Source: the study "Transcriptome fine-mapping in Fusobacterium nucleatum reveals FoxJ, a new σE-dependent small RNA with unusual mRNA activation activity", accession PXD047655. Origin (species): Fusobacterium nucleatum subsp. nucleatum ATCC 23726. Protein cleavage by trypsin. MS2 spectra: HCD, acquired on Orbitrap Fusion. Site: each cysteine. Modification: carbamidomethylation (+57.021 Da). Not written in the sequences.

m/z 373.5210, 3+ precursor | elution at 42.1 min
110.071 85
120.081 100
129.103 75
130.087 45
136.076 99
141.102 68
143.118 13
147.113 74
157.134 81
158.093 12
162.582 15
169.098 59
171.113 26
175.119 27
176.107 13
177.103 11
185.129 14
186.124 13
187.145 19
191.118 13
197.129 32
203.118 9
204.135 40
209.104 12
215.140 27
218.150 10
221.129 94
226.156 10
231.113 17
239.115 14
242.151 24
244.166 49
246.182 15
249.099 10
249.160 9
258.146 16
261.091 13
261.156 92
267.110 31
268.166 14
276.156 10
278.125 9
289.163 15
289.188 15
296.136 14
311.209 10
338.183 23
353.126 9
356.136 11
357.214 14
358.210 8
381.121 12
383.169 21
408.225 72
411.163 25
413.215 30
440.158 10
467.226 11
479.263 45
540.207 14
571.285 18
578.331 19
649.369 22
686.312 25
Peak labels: 147.113 y1 | 276.156 y2 | 413.215 y3 | 571.285 y5 | 686.312 y6 | 185.129 b2 | 129.103 y1-H2O | 130.087 y1-NH3 | 258.146 y2-H2O | 467.226 y4-NH3 | 268.166 b3-H2O | 157.134 a2 | 278.125 int. SAH-H2O | 296.136 int. SAH | 411.163 int. DSAH | 110.071 immonium H | 120.081 immonium F
Top candidate: ALTFDSAHEK
Confidence in the match: near certain, 99%
PTMs: none
Molecular formula: C49H75N13O17
Theoretical neutral mass: 1117.5404 Da
Mass error: +0.7 ppm
Intensity explained: 35%
Backbone bonds with an ion: 6 of 9
Observed mass: 1117.541 Da